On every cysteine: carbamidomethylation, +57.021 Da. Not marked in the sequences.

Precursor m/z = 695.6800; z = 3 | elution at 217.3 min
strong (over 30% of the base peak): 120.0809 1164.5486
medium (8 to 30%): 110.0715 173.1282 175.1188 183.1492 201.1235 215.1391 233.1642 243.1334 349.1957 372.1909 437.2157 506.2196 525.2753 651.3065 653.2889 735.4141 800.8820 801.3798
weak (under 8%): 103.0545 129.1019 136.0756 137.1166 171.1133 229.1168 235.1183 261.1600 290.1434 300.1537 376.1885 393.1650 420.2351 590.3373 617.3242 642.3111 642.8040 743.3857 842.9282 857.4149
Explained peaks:
- y1 +R, 175.1188
- y2 +D, 290.1434
- y4 +SE, 506.2196
- y5 +F, 653.2889
- y10, 1164.5486
- y11^2+ +H, 651.3065
- y14^2+ +DAI, 800.8820
- y15^2+ +L, 857.4149
- b3 +[Gln->pyro-Glu]-QLF, 372.1909
- internal LD-28, 201.1235
- internal LD, 229.1168
- internal LF-28, 233.1642
- internal HP, 235.1183
- internal LF, 261.1600
- internal LDA, 300.1537
- internal FLD, 376.1885
- internal DAIH, 437.2157
- imm. H, 110.0715
- imm. F, 120.0809
- y14^2+ iso1, 801.3798
Sequence: [Gln->pyro-Glu]-QLFLDAIHPTEAIFSEDR - very likely
Calculated mass: 2084.0215 Da
Precursor mass error: -1.6 ppm
Share of listed intensity explained: 69%
Backbone bonds with an ion: 8 of 17
Protein: HMG box transcription factor BBX (BBX, Q8WY36)
Taxon: Homo sapiens
Order not fixed by the main ion series: Q1-F3, D5-I7, P9-I13, S15-E16

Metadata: The origin of the sample is Homo sapiens. Sample details: material: formalin-fixed paraffin-embedded tumor tissue; clinical group: diffuse large B-cell lymphoma; mixed: patient tumor and super-SILAC cell line standard; extract: tryptic peptides, strong anion exchange fractionation. The digest was prepared with trypsin. Frag. method: HCD.